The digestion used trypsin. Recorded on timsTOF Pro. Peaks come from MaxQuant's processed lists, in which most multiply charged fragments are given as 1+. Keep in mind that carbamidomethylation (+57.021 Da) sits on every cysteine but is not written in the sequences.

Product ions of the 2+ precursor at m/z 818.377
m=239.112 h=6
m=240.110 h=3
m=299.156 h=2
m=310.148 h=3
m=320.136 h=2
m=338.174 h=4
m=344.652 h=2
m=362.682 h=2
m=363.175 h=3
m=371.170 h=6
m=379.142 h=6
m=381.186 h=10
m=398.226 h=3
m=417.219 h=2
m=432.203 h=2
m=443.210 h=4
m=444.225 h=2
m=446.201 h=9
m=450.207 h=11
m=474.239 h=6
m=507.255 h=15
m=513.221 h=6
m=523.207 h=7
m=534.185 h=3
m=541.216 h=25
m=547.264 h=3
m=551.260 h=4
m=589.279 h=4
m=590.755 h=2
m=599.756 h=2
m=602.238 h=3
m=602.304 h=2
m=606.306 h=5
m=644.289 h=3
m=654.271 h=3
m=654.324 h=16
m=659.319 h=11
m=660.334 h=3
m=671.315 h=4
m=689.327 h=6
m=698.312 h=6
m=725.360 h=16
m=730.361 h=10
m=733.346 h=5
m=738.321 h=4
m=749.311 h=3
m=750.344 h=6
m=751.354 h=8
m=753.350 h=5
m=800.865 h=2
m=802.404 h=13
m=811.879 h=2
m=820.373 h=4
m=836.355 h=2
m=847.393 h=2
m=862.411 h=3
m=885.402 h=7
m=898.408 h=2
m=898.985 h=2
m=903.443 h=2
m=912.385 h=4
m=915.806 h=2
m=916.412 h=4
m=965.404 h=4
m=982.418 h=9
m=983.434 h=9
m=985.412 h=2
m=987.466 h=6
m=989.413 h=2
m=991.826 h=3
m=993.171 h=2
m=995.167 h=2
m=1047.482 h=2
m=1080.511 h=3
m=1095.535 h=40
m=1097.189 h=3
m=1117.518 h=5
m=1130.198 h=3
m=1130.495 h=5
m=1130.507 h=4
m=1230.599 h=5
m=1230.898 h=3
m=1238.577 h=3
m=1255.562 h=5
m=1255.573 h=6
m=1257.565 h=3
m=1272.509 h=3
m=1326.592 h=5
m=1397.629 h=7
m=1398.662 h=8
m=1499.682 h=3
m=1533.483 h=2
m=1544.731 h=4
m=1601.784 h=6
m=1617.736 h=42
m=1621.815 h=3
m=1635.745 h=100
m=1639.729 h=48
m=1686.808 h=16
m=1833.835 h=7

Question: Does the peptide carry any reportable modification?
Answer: None.

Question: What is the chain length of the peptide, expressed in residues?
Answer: Residues: 14.

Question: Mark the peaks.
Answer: 239.112 -> b2+ | 310.148 -> b3+ | 363.175 -> b4-H2O+ | 371.170 -> int. CPL | 379.142 -> int. CAF | 381.186 -> b4+ | 507.255 -> y4+ | 513.221 -> a5+ | 523.207 -> b5-H2O+ | 541.216 -> b5+ | 589.279 -> int. PLCAF | 654.324 -> y5+ | 725.360 -> y6+ | 733.346 -> b7-H2O+ | 749.311 -> int. PLCAFC | 751.354 -> b7+ | 885.402 -> y7+ | 982.418 -> b9+ | 1095.535 -> y9+ | 1255.562 -> y10+ | 1326.592 -> y11+ | 1397.629 -> y12+ | 1635.745 -> p+

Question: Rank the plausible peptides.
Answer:
* HTAACPLCAFCSLK (99%)

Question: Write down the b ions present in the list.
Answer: b2, b3, b4, b5, b7 and b9.